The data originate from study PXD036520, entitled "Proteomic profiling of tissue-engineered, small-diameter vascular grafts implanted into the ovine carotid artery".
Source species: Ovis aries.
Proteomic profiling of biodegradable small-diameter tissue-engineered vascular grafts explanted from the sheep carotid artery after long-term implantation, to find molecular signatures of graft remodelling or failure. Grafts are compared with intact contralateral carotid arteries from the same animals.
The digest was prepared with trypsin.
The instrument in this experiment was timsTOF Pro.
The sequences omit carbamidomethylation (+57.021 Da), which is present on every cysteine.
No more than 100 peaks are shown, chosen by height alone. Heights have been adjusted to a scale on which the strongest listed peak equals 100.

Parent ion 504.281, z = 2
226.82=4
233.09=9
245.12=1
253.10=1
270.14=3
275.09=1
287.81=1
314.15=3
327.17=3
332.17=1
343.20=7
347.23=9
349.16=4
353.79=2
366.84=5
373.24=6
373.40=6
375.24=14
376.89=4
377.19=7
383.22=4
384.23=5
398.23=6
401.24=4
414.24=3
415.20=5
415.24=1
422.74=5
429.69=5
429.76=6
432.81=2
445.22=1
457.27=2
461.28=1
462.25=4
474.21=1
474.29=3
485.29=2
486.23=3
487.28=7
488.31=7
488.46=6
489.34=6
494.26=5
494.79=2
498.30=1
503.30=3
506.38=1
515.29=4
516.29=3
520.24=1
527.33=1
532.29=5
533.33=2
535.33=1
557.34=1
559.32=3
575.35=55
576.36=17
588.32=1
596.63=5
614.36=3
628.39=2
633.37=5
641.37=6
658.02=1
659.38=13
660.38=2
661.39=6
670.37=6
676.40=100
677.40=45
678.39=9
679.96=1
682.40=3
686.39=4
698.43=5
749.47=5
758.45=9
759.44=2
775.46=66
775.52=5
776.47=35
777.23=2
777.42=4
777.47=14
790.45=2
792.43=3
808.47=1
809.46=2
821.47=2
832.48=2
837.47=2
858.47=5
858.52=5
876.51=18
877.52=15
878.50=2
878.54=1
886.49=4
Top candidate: MTVTSLLSR 0.99
Modifications: none
Formula: C42H78N12O14S
Cleavages seen: 6 of 8
Protein: Leiomodin 1 (LMOD1, A0AC11E3Q3)
Precursor neutral mass: 1006.547 Da
Order not fixed by the main ion series: L7-R9
What each peak is: 233.09: b(2); 245.12: y(2)-NH3; 314.15: b(3)-H2O; 332.17: b(3); 375.24: y(3); 401.24: internal VTSL; 415.20: b(4)-H2O; 429.76: y(8)-H2O^2+; 488.31: y(4); 520.24: b(5); 557.34: y(5)-H2O; 575.35: y(5); 576.36: y(5) M+1; 659.38: y(6)-NH3; 660.38: y(6)-NH3 M+1; 676.40: y(6); 677.40: y(6) M+1; 758.45: y(7)-NH3; 775.46: y(7); 776.47: y(7) M+1; 858.52: y(8)-H2O; 876.51: y(8); 877.52: y(8) M+1